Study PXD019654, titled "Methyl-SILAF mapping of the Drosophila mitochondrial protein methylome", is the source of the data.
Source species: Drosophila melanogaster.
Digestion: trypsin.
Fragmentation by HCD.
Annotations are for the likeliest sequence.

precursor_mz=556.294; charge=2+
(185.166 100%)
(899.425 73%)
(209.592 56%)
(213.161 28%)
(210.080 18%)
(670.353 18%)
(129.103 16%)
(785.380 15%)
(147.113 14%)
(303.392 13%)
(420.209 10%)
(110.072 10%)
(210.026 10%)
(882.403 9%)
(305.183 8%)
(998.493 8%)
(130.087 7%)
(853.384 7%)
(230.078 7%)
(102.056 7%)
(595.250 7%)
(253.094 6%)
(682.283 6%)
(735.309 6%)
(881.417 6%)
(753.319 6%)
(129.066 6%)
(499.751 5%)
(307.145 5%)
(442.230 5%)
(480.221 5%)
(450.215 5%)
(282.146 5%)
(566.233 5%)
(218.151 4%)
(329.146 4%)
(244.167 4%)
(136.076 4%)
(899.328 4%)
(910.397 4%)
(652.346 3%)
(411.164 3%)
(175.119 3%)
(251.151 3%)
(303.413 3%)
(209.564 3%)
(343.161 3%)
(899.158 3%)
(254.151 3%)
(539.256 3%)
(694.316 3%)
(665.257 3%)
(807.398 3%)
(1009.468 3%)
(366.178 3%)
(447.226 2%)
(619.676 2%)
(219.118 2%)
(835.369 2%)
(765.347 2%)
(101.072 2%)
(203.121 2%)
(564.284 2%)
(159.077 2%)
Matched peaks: y1 +K = 147.113, y2 +A = 218.151, y3 +S = 305.183, y4 +D = 420.209, y6 +IH = 670.353, y7 +D = 785.380, y8 +N = 899.425, y8(2+) = 450.215, y9 +V = 998.493, y9(2+) = 499.751, b2 +LV = 213.161, b4 +ND = 442.230, b7 +IHD = 807.398, y1-H2O = 129.103, y1-NH3 = 130.087, y5-H2O = 539.256, y6-H2O = 652.346, y8-H2O = 881.417, y8-NH3 = 882.403, a2 = 185.166, int SA = 159.077, int ND = 230.078, int IH = 251.151, int HD = 253.094, int VND = 329.146, int NDI = 343.161, int DIH = 366.178, int HDSA = 411.164, int NDIH = 480.221, immonium H = 110.072
Likeliest peptide: LVNDIHDSAK (very strong)
Mods: none
Calculated monoisotopic mass: 1110.5669 Da
Share of listed intensity explained: 65%
Residues whose order the peaks leave open: I5-H6